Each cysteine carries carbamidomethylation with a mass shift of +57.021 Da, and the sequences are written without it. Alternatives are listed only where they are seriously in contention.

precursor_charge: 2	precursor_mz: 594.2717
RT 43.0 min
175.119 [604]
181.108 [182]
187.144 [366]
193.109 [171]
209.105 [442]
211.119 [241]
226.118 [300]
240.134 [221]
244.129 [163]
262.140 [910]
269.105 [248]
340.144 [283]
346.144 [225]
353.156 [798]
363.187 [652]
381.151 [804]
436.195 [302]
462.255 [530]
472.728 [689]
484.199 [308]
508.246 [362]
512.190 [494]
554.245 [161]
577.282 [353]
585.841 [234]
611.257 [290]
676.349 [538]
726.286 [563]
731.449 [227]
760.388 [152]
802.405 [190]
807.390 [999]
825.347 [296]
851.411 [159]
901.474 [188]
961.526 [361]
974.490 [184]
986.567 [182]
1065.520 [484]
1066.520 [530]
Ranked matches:
* GDAHMVDVTDK | 99%
Chemical formula: C48H78N14O19S | Monoisotopic mass: 1186.5288 Da | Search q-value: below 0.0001 | From protein: Cyclic pyranopterin monophosphate synthase (moaC, Q5LRH6) | Residues: 10-20 | Protein's organism: Ruegeria pomeroyi | Observed mass: 1186.529 Da | Order taken from the database: G1-D2, D10-K11
What each peak is: internal AH-CO (181.108); internal AH (209.105); y2-H2O (244.129); y2 (262.140); internal HM (269.105); internal AHM (340.144); internal MVD (346.144); a4 (353.156); y3 (363.187); b4 (381.151); y4 (462.255); y8++ (472.728); a5 (484.199); y9++ (508.246); b5 (512.190); y5 (577.282); b6 (611.257); y6 (676.349); b7 (726.286); y7 (807.390); b8 (825.347)

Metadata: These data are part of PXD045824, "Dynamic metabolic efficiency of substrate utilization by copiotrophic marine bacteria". The study's record names Alteromonas macleodii and Ruegeria pomeroyi DSS-3. Recorded for this sample: strain: DSS-3; material: cells; medium: acetate. The protease here was trypsin. Measured on Orbitrap Fusion.